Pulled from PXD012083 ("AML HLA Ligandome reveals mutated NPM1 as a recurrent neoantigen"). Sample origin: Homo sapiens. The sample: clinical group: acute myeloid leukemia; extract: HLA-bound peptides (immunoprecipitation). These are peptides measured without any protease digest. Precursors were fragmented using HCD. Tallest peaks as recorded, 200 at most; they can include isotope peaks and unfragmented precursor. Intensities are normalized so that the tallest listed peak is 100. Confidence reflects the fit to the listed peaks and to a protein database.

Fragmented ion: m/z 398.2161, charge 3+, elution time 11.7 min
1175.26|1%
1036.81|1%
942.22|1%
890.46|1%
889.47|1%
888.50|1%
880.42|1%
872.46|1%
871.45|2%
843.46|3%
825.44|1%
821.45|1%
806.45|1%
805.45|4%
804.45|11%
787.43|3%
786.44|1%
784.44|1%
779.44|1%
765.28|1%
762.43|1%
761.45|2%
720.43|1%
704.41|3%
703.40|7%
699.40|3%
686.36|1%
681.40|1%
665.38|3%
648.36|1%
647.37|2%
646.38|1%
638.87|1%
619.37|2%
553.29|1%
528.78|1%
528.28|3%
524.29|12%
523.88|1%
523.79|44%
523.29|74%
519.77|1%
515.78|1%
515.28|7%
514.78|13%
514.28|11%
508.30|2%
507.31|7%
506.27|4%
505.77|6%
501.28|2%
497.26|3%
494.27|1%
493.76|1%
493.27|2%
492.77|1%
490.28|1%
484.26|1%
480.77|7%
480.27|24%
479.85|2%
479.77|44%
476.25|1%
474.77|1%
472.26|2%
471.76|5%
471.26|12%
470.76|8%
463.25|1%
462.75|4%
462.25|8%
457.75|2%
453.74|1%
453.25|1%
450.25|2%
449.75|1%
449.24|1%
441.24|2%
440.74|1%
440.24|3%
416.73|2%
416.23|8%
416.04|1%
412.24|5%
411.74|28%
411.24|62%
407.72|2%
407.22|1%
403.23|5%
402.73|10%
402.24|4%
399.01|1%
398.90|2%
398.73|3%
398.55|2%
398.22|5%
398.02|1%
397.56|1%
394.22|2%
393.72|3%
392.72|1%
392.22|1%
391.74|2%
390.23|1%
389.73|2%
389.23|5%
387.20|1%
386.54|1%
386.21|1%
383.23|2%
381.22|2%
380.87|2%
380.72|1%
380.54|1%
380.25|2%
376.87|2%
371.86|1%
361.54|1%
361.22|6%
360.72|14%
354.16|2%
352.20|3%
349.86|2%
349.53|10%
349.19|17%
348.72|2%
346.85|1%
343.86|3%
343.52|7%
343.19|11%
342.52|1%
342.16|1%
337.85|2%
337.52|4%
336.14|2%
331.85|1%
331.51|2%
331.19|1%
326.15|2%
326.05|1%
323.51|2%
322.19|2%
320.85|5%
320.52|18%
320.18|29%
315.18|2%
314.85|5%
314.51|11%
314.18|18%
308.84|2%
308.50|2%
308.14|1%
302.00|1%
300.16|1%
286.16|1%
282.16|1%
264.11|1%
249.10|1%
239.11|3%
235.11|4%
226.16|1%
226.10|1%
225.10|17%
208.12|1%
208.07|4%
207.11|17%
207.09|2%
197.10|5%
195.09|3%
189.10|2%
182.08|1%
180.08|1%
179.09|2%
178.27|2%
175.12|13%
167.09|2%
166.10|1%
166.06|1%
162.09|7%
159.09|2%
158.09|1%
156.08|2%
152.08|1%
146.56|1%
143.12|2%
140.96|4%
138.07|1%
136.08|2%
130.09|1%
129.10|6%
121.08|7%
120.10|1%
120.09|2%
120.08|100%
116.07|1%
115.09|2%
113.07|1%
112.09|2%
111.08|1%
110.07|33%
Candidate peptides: {"FSHTGRGKFR": 0.99}
Modifications: none; Precursor error: +0.3 ppm; Share of listed intensity explained: 72%; Bond coverage: 7 of 9; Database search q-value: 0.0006; Protein match: DNA replication licensing factor MCM4 (MCM4, P33991); Neutral mass: 1191.626 Da
Identified fragments:
110.07,imm. H
111.08,imm. H 13C
112.09,imm. R-NH3
120.08,imm. F
121.08,imm. F 13C
158.09,y1-NH3
175.12,y1
197.10,internal SH-CO
207.09,internal SH-H2O
207.11,a2
208.12,a2 13C
225.10,internal SH
226.10,internal SH 13C
235.11,b2
239.11,internal HT
308.14,internal SHT-H2O
315.18,internal TGR
320.18,y8+++
320.52,y8+++ 13C
320.85,y8+++ 13C2
322.19,y2
326.15,internal SHT
349.19,y9+++
349.53,y9+++ 13C
349.86,y9+++ 13C2
352.20,y6-NH3++
354.16,b3-H2O
360.72,y6++
361.22,y6++ 13C
392.22,precursor-H2O+++
398.22,precursor+++
398.55,precursor+++ 13C
402.24,y7-H2O++
402.73,y7-NH3++
403.23,y7-NH3++ 13C
411.24,y7++
411.74,y7++ 13C
412.24,y7++ 13C2
470.76,y8-H2O++
471.26,y8-NH3++
471.76,y8-NH3++ 13C
472.26,y8-NH3++ 13C2
479.77,y8++
480.27,y8++ 13C
480.77,y8++ 13C2
490.28,y4-NH3
507.31,y4
514.28,y9-H2O++
514.78,y9-NH3++
515.28,y9-NH3++ 13C
515.78,y9-NH3++ 13C2
523.29,y9++
523.79,y9++ 13C
524.29,y9++ 13C2
646.38,y5-NH3
703.40,y6-NH3
704.41,y6-NH3 13C
720.43,y6
804.45,y7-NH3
805.45,y7-NH3 13C
806.45,y7-NH3 13C2
843.46,a8
871.45,b8
872.46,b8 13C